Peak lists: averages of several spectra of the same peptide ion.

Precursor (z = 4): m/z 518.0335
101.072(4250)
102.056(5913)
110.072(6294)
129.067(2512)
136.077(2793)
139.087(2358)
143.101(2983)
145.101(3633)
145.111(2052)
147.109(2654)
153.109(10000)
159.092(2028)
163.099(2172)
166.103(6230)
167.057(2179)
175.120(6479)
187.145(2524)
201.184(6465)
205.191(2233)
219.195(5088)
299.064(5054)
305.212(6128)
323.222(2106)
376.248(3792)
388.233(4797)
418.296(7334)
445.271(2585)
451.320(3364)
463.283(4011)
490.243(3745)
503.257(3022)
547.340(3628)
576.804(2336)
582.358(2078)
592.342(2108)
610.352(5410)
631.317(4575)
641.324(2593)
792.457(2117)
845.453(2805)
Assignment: [+304.2054]-IEQLEDK[+304.2054]DWER (confidence 0.99)
Modifications: an iTRAQ 8-plex tag on the N-terminus and an iTRAQ 8-plex tag on K7 | Molecular formula: C77[13C]14H145N23[15N]2O29 | Backbone bonds with an ion: 6 of 10 | Protein match: Ribosomal protein L11 methyltransferase (prmA, P0A8T1) | Stretches of unproven order: Q3-L4, D6-D8, W9-E10
Ions assigned:
* 101.072 = imm(Q)
* 102.056 = imm(E)
* 159.092 = imm(W)
* 175.120 = y1
* 305.212 = tag ion
* 418.296 = b1
* 490.243 = y3
* 547.340 = b2
* 576.804 = y6^2+
* 641.324 = y7^2+

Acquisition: The biological source of the sample is Escherichia coli. These are HCD spectra.